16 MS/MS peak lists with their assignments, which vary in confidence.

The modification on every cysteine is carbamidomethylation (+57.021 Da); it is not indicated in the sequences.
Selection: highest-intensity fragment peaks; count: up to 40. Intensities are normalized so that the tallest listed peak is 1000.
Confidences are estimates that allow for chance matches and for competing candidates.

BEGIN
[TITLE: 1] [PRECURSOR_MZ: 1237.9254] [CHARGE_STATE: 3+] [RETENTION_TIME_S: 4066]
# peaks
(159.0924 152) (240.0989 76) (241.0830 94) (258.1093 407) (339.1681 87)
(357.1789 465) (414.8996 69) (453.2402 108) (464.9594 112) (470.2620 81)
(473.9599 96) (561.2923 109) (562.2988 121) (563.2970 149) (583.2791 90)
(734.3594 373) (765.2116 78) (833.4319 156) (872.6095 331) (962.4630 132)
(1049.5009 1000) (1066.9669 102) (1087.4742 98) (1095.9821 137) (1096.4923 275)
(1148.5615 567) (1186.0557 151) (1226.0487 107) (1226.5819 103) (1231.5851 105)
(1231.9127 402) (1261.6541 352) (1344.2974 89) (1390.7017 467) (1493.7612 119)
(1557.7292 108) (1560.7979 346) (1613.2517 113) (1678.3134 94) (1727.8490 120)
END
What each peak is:
mz,ion
1049.5009,y9
1148.5615,y10
1390.7017,y12
357.1789,b3
258.1093,b2
1231.9127,precursor-NH3 3+
734.3594,y6
1261.6541,y11
1560.7979,y14
1096.4923,b9-H2O
833.4319,y7
159.0924,imm(W)
1186.0557,y20 2+
1095.9821,b18-NH3 2+
962.4630,y8
453.2402,b4-NH3
1231.5851,precursor-H2O 3+
1066.9669,b17-H2O 2+
241.0830,b2-NH3
339.1681,b3-H2O
470.2620,b4
240.0989,b2-H2O
Rank 1: QEVIQEEEEIIHEDNEWGIELVSEVSEEELK isolated at M+1
Posterior probability: 90%
Mods: none
Chemical formula: C160H248N38O63
Cleavages seen: 12 of 30
Taxon: Homo sapiens
Residues whose order the peaks leave open: Q1-E2, Q5-I11, H12-W17, G18-I19, S26-K31

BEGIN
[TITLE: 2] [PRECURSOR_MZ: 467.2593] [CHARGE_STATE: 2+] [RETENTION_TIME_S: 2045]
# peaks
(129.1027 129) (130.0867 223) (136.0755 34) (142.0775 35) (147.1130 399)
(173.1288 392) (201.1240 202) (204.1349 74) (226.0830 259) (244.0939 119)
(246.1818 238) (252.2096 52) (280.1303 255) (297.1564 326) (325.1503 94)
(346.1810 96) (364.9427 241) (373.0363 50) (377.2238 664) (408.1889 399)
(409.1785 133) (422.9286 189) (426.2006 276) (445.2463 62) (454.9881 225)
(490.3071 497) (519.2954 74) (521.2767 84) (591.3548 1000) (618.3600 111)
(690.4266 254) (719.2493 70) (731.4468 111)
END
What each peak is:
mz,ion
591.3548,y5
377.2238,y3
490.3071,y4
147.1130,y1
173.1288,internal VT-CO
426.2006,b4-H2O
226.0830,b2-H2O
690.4266,y6
246.1818,y2
130.0867,y1-NH3
201.1240,internal VT
129.1027,y1-H2O
244.0939,b2
346.1810,internal TIM
325.1503,b3-H2O
445.2463,internal VTIM
Rank 1: ENVTIMVK
Posterior probability: 99%
Mods: none
Chemical formula: C40H72N10O13S
Cleavages seen: 6 of 7
Taxon: Homo sapiens
Residues whose order the peaks leave open: E1-N2

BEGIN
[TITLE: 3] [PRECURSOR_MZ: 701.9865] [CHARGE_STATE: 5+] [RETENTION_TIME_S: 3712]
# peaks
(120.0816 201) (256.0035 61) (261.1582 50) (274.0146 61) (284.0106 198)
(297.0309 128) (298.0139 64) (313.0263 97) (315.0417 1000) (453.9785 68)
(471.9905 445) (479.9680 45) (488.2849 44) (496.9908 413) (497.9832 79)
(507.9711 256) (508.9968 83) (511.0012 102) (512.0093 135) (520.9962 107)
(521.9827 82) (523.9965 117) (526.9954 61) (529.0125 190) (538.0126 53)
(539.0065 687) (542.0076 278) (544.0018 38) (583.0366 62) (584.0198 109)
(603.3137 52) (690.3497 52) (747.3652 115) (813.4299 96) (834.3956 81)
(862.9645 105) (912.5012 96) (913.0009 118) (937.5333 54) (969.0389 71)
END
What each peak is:
mz,ion
120.0816,imm(F)
913.0009,b16 2+ isotope
747.3652,y7
862.9645,b15 2+
813.4299,b14 2+
912.5012,b16 2+
834.3956,y8
969.0389,b17 2+
937.5333,b8
690.3497,y6
603.3137,y5
261.1582,y2
488.2849,y4
Rank 1: FVNLVARHPLFSEDVVLKLFLSFSGSDVQNK
Posterior probability: 90%
Mods: none
Chemical formula: C163H253N41O45
Cleavages seen: 11 of 30
Taxon: Homo sapiens
Residues whose order the peaks leave open: F1-H8, P9-D14, K18-F23, V28-Q29, N30-K31

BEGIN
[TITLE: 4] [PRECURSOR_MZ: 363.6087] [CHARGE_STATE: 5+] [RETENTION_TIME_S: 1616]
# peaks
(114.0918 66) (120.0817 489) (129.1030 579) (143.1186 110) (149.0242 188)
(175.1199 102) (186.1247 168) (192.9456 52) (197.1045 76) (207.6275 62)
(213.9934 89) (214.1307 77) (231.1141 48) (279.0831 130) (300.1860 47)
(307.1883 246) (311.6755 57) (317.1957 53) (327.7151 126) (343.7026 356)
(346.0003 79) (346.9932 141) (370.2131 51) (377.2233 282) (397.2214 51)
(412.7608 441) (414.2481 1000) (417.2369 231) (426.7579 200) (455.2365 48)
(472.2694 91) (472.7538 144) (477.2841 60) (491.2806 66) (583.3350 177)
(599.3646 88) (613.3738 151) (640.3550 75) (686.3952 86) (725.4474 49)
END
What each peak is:
mz,ion
414.2481,y4
120.0817,imm(F)
343.7026,y7 2+
377.2233,b8 2+
417.2369,y8 2+
426.7579,b9 2+
583.3350,b6
186.1247,internal GK
472.7538,y9-H2O 2+
175.1199,y1
599.3646,y6
686.3952,y7
214.1307,b2
197.1045,b2-NH3
640.3550,b7
491.2806,b10 2+
207.6275,y4 2+
311.6755,b7-H2O 2+
317.1957,y3
370.2131,internal PSGK
397.2214,y4-NH3
455.2365,b5
300.1860,y6 2+
Rank 1: GRPSGKGIVEFSGKPAAR
Posterior probability: 99%
Mods: none
Chemical formula: C79H132N26O23
Cleavages seen: 12 of 17
Taxon: Homo sapiens
Residues whose order the peaks leave open: G1-R2, P3-G5, G13-K14

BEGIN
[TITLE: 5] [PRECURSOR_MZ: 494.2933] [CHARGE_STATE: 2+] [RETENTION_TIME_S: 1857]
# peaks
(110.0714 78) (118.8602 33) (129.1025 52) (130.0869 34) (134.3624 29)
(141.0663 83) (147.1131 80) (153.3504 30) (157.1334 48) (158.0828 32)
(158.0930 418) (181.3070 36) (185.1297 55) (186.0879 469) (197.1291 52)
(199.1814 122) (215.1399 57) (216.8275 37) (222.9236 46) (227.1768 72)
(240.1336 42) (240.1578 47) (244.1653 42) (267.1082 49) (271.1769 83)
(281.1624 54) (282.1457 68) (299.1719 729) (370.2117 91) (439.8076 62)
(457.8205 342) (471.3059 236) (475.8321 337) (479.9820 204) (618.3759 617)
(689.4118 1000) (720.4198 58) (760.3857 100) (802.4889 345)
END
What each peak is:
mz,ion
689.4118,y6
299.1719,b3
618.3759,y5
186.0879,b2
158.0930,a2
802.4889,y7
471.3059,y4
370.2117,b4
271.1769,a3
147.1131,y1
282.1457,b3-NH3
185.1297,internal AL
281.1624,b3-H2O
129.1025,y1-H2O
157.1334,internal AL-CO
244.1653,y2
130.0869,y1-NH3
Rank 1: NALAFARPK
Posterior probability: 99%
Mods: none
Chemical formula: C45H74N14O11
Cleavages seen: 6 of 8
Taxon: Homo sapiens
Residues whose order the peaks leave open: N1-A2, A6-R7

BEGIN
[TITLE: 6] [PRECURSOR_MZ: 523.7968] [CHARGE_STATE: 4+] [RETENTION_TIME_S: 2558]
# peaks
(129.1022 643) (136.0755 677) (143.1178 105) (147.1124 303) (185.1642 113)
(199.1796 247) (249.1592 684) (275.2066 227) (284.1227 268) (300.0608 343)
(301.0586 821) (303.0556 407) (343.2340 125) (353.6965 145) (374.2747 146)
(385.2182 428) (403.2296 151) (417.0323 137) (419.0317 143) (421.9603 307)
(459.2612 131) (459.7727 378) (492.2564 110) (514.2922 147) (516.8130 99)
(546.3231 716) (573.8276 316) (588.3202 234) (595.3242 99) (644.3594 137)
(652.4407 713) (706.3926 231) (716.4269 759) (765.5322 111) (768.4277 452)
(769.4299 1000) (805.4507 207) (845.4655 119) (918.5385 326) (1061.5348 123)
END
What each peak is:
mz,ion
716.4269,y7
546.3231,y5
129.1022,y1-H2O
459.7727,b8 2+
918.5385,b8
573.8276,b10 2+
147.1124,y1
706.3926,b6
275.2066,y2
805.4507,b7
403.2296,b7 2+
374.2747,y3
353.6965,b6 2+
644.3594,y12 2+
1061.5348,y10
845.4655,y8
492.2564,b4
Rank 1: KPEHTLVLLDTEGLGDVKK
Posterior probability: 99%
Mods: none
Chemical formula: C93H158N24O30
Cleavages seen: 12 of 18
Taxon: Homo sapiens
Residues whose order the peaks leave open: K1-H4, T5-L6, G13-L14, G15-D16

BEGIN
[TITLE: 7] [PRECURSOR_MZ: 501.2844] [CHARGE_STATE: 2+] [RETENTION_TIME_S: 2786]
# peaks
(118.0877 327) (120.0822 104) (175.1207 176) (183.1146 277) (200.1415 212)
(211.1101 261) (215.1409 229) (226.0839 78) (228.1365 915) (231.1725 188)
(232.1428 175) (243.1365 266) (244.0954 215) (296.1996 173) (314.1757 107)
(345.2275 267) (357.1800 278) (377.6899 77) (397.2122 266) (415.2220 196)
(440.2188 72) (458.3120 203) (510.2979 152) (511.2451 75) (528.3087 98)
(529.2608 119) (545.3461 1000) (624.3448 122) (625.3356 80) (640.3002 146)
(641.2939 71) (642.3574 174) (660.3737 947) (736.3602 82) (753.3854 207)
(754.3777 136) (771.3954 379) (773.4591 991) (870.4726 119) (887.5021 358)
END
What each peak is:
mz,ion
545.3461,y5
773.4591,y7
660.3737,y6
228.1365,b2
887.5021,y8
345.2275,y3
211.1101,b2-NH3
200.1415,a2
458.3120,y4
175.1207,y1
232.1428,y2
642.3574,y6-H2O
870.4726,y8-NH3
Rank 1: LNLDSIIGR isolated at M+1
Posterior probability: 90%
Mods: none
Chemical formula: C43H77N13O14
Cleavages seen: 8 of 8
Taxon: Homo sapiens
Residues whose order the peaks leave open: none
Probable co-eluting peptide: LEATINELV, 2+, precursor 501.28. Ions: y1 118.0877, y2 231.1725, b2 243.1365, b3 314.1757, b4 415.2220, b5 528.3087, b7 771.3954

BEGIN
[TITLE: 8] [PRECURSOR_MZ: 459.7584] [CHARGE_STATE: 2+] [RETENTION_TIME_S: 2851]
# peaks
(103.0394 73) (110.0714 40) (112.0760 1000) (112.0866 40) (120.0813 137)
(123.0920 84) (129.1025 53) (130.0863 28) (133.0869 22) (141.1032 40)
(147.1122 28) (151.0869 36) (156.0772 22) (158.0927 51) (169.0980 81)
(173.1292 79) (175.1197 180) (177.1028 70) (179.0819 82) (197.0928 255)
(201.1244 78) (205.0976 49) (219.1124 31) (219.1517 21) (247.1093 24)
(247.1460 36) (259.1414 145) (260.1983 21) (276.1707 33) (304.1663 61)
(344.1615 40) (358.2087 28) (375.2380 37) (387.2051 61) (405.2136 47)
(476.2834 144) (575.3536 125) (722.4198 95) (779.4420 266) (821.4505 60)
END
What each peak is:
mz,ion
112.0760,a1
779.4420,y7
197.0928,b2
175.1197,y1
259.1414,y2-NH3
476.2834,y4
120.0813,imm(F)
575.3536,y5
722.4198,y6
179.0819,b2-H2O
169.0980,a2
173.1292,internal VT-CO
201.1244,internal VT
177.1028,internal GF-CO
304.1663,internal GFV
158.0927,y1-NH3
205.0976,internal GF
405.2136,internal GFVT
112.0866,imm(R-NH3)
344.1615,b3
375.2380,y3
247.1460,internal FV
276.1707,y2
358.2087,y3-NH3
219.1517,internal FV-CO
Rank 1: [Acetyl]-PGFVTVTR
Posterior probability: 90%
Mods: acetylation on the N-terminus
Chemical formula: C42H67N11O12
Cleavages seen: 7 of 7
Taxon: Homo sapiens
Residues whose order the peaks leave open: none

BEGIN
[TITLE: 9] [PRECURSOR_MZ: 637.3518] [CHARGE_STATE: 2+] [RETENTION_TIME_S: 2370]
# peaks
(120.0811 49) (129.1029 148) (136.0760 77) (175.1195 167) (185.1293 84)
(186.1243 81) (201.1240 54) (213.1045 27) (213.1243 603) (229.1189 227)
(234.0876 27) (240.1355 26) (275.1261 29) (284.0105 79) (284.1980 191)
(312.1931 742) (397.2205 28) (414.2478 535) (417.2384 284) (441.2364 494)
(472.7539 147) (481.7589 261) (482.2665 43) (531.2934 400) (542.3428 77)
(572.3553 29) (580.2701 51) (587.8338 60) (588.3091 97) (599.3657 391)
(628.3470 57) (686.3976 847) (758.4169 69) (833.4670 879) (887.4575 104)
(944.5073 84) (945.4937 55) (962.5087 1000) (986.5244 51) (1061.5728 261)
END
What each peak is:
mz,ion
962.5087,y9
833.4670,y8
686.3976,y7
312.1931,b3
213.1243,b2
414.2478,y4
441.2364,b4
531.2934,y10 2+
599.3657,y6
417.2384,y8 2+
481.7589,y9 2+
1061.5728,y10
229.1189,internal VE
284.1980,a3
175.1195,y1
472.7539,y9-H2O 2+
588.3091,b5
944.5073,y9-H2O
185.1293,a2
186.1243,internal GK
542.3428,y5
587.8338,y11 2+
628.3470,precursor-H2O 2+
201.1240,internal VE-CO
120.0811,imm(F)
397.2205,y4-NH3
240.1355,internal PAA
Rank 1: [Acetyl]-GIVEFSGKPAAR
Posterior probability: 99%
Mods: acetylation on the N-terminus
Chemical formula: C57H92N16O17
Cleavages seen: 9 of 11
Taxon: Homo sapiens
Residues whose order the peaks leave open: P9-A11

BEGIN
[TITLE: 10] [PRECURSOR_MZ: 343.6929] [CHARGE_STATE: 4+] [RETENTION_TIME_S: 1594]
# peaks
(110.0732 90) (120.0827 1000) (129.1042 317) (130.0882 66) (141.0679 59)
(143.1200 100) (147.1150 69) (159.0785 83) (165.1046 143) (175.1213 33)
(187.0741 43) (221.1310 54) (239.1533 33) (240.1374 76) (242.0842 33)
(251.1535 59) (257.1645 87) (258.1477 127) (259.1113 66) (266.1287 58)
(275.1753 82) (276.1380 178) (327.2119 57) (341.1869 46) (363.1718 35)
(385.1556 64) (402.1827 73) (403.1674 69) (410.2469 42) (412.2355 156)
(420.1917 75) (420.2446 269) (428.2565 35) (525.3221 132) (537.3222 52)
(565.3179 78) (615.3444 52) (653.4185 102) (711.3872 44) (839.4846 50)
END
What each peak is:
mz,ion
120.0827,imm(F)
129.1042,y1-H2O
420.2446,y7 2+
276.1380,b2
412.2355,y3
525.3221,y4
258.1477,y2-NH3
653.4185,y5
110.0732,imm(H)
257.1645,y2-H2O
159.0785,internal GE-CO
275.1753,y2
420.1917,b4
402.1827,b4-H2O
403.1674,b4-NH3
147.1150,y1
130.0882,y1-NH3
259.1113,b2-NH3
251.1535,internal LH
266.1287,internal HQ
327.2119,y5 2+
839.4846,y7
187.0741,internal GE
363.1718,b3
428.2565,internal IGEK
Rank 1: FQSGIGEKLHQK
Posterior probability: 99%
Mods: none
Chemical formula: C61H98N18O18
Cleavages seen: 9 of 11
Taxon: Homo sapiens
Residues whose order the peaks leave open: F1-Q2, G6-E7

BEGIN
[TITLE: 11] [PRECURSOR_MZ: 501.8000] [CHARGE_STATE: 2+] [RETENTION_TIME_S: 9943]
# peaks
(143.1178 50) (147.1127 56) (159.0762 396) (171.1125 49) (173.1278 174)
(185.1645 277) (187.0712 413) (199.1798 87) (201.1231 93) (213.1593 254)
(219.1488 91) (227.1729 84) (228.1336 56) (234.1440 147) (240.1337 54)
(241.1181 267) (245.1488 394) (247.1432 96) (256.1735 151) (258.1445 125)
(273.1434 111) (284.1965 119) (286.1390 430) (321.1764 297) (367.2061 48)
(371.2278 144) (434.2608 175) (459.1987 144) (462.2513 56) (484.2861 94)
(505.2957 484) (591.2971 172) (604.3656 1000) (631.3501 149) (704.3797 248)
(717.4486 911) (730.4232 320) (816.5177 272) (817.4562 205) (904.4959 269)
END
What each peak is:
mz,ion
604.3656,y6
717.4486,y7
505.2957,y5
286.1390,b3
187.0712,b2
159.0762,a2
321.1764,y3
185.1645,internal VI-CO
816.5177,y8
213.1593,internal VI
434.2608,y4
173.1278,internal LS-CO
234.1440,y2
371.2278,internal VALS
258.1445,a3
284.1965,internal AVI
201.1231,internal LS
147.1127,y1
143.1178,internal AV-CO
171.1125,internal AV
Rank 1: N[Deamidated]AVIVALSSK
Posterior probability: 90%
Mods: deamidation on N1
Chemical formula: C44H79N11O15
Cleavages seen: 8 of 9
Taxon: Homo sapiens
Residues whose order the peaks leave open: N1-A2

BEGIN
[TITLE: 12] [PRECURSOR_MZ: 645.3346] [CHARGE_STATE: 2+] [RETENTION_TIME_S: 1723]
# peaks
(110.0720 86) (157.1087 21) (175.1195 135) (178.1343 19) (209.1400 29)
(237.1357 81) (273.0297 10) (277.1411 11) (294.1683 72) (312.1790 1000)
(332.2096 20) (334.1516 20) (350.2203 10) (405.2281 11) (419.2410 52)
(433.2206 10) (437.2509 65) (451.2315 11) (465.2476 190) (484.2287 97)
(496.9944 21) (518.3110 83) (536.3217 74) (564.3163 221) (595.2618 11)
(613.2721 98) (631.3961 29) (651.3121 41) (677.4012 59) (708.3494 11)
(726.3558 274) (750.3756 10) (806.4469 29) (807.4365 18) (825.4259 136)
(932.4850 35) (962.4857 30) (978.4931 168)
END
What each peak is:
mz,ion
312.1790,y2
726.3558,y6
564.3163,b5
465.2476,b4
978.4931,b9
825.4259,y7
175.1195,y1
613.2721,y5
484.2287,y4
110.0720,imm(H)
237.1357,internal VH
536.3217,a5
294.1683,y2-H2O
437.2509,a4
677.4012,b6
962.4857,y8
806.4469,b7
209.1400,internal VH-CO
157.1087,y1-H2O
708.3494,y6-H2O
595.2618,y5-H2O
350.2203,internal HVI
Rank 1: [Acetyl]-VSVHVIEGDHR
Posterior probability: 99%
Mods: acetylation on the N-terminus
Chemical formula: C55H88N18O18
Cleavages seen: 7 of 10
Taxon: Homo sapiens
Residues whose order the peaks leave open: V1-V3, G8-D9

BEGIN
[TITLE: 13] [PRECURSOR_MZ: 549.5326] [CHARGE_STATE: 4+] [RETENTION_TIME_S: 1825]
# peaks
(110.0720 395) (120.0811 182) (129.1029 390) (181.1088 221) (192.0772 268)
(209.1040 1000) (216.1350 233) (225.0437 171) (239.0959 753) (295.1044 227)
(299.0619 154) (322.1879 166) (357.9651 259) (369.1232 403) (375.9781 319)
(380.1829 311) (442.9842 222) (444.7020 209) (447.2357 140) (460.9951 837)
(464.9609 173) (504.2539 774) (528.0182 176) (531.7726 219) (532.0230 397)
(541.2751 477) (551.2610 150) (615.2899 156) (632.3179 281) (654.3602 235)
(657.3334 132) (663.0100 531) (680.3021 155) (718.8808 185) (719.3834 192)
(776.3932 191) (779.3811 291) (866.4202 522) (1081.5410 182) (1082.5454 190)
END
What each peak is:
mz,ion
209.1040,b2
504.2539,y5
663.0100,y18 3+
866.4202,y8
541.2751,y10 2+
532.0230,y19 4+ isotope
110.0720,imm(H)
380.1829,b7 2+
779.3811,y7
632.3179,y6
654.3602,y12 2+
216.1350,internal SK
181.1088,a2
531.7726,y19 4+
444.7020,b8 2+
719.3834,y13 2+ isotope
776.3932,y14 2+
1082.5454,y10 isotope
718.8808,y13 2+
120.0811,imm(F)
1081.5410,y10
322.1879,b3
615.2899,y6-NH3
447.2357,y4
Rank 1: AHLANHDELISKSFQGSQGR
Posterior probability: 99%
Mods: none
Chemical formula: C93H147N31O31
Cleavages seen: 12 of 19
Residues whose order the peaks leave open: A4-H6, S11-K12, S17-R20

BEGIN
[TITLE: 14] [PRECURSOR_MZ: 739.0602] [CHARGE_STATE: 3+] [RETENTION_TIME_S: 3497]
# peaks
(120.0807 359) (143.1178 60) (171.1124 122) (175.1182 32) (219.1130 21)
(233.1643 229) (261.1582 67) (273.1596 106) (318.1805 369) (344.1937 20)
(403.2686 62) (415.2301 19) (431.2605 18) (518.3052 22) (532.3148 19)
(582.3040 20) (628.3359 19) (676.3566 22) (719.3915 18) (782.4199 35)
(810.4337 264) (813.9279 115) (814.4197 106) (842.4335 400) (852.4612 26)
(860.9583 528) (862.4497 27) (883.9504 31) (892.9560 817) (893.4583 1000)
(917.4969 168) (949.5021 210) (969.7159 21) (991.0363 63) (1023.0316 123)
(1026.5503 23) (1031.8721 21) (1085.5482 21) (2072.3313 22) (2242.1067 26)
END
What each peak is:
mz,ion
893.4583,y17 2+ isotope
892.9560,y17 2+
860.9583,y17-CH4SO 2+
842.4335,y16 2+
318.1805,b3
120.0807,imm(F)
810.4337,y16-CH4SO 2+
233.1643,internal FI-CO
949.5021,y18 2+
917.4969,y18-CH4SO 2+
1023.0316,y19 2+
171.1124,b2
813.9279,y15 2+
261.1582,internal FI
991.0363,y19-CH4SO 2+
403.2686,a4
143.1178,a2
175.1182,y1
883.9504,y17-H2O 2+
518.3052,y4-CH4SO
676.3566,y11-NH3 2+
219.1130,internal AF
582.3040,y4
628.3359,y10 2+
532.3148,b5
431.2605,b4
Rank 1: VAFITGGGSGIGFRIAEIFM[Oxidation]R
Posterior probability: 90%
Mods: oxidation on M20
Chemical formula: C101H159N27O27S
Cleavages seen: 8 of 20
Taxon: Homo sapiens
Residues whose order the peaks leave open: V1-A2, G7-I11, G12-E17, I18-M20

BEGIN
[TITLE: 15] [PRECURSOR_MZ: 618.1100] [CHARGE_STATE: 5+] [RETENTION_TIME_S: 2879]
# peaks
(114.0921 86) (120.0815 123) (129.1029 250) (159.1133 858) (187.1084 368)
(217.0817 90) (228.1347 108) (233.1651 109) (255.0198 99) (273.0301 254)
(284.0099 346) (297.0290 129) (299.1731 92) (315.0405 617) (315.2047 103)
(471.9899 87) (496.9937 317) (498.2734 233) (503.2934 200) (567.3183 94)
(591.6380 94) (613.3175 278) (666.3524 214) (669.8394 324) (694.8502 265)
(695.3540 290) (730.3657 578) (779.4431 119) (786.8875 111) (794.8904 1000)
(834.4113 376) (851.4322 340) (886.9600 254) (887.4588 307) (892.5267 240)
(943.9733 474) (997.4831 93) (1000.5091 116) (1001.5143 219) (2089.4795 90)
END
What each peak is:
mz,ion
794.8904,y13 2+
159.1133,a2
730.3657,y12 2+
943.9733,y16 2+
187.1084,b2
851.4322,y14 2+
887.4588,y15 2+ isotope
695.3540,y11 2+ isotope
613.3175,y10 2+
694.8502,y11 2+
886.9600,y15 2+
498.2734,y8 2+
1000.5091,y17 2+
228.1347,internal QV
591.6380,y15 3+
299.1731,internal LNA
Rank 1: VSGDKN[Deamidated]EEQVLNAIEAYTEHRPEITSR
Posterior probability: 40%
Lower-ranked matches: VSGDKNEEQVLNAIEAYTEHRPEITSR isolated at M+1 30%; VSGDKNEEQ[Deamidated]VLNAIEAYTEHRPEITSR 20%
Taxon: Homo sapiens

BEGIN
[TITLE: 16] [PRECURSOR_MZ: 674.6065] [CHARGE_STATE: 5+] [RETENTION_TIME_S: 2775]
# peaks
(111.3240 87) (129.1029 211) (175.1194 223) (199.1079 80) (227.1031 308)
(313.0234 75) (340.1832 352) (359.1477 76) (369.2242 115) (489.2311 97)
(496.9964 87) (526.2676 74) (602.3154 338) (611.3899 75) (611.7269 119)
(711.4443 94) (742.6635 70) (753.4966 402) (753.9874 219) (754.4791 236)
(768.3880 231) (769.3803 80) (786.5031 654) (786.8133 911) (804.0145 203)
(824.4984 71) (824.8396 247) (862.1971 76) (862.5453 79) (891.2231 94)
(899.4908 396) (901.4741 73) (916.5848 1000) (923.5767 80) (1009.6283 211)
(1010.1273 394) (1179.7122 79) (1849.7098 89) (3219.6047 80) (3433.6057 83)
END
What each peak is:
mz,ion
916.5848,y17 2+
753.4966,y14 2+
899.4908,b9
1010.1273,y18 2+ isotope
602.3154,b6
768.3880,b8-H2O
175.1194,y1
1009.6283,y18 2+
804.0145,y15 2+
611.7269,y17 3+ isotope
489.2311,b5
199.1079,b2-NH3
769.3803,b8-NH3
611.3899,y17 3+
526.2676,internal PEIW
Rank 1: KSGSELPSILPEIWPKTPSAAAVRKPIVLKR
Posterior probability: 90%
Mods: none
Chemical formula: C155H262N42O41
Cleavages seen: 8 of 30
Taxon: Homo sapiens
Residues whose order the peaks leave open: K1-E5, P7-I9, L10-I13, P15-K16, P18-K30

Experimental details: Biological source: Homo sapiens. Proteins were subjected to digestion with trypsin. Peptide fragmentation: HCD.